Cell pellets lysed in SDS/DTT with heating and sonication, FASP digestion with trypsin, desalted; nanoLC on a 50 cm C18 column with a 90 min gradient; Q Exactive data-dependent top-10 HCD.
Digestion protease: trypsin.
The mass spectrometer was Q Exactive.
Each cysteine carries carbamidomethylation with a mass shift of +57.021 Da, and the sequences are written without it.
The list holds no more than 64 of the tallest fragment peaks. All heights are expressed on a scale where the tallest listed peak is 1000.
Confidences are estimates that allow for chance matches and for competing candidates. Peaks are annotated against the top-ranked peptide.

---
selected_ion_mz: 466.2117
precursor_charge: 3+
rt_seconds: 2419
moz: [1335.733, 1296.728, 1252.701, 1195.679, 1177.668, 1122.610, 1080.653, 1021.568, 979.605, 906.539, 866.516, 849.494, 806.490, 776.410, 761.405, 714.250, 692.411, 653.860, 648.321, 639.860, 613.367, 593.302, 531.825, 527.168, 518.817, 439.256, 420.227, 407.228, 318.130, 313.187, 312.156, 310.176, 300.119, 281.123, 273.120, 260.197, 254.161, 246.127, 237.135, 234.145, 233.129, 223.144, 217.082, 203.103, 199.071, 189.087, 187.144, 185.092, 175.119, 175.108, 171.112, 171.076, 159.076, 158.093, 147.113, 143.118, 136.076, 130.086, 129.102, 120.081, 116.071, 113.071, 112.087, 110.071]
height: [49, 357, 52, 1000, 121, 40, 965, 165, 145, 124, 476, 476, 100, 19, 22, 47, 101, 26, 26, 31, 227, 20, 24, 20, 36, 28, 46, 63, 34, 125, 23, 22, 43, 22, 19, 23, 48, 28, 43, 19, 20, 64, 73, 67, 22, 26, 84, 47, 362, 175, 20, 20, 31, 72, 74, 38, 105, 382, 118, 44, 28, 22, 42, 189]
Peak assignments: [(147.113, "y1"), (310.176, "y2"), (407.228, "y3"), (159.076, "b2"), (300.119, "b6++"), (714.250, "b7"), (129.102, "y1-H2O"), (130.086, "y1-NH3"), (110.071, "imm H"), (136.076, "imm Y")]
Putative peptide: ASDHGMDYLPYK 0.90
Modifications: none; Calculated monoisotopic mass: 1395.6129 Da; Error: +0.3 ppm; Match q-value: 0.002; Precursor neutral mass: 1395.613 Da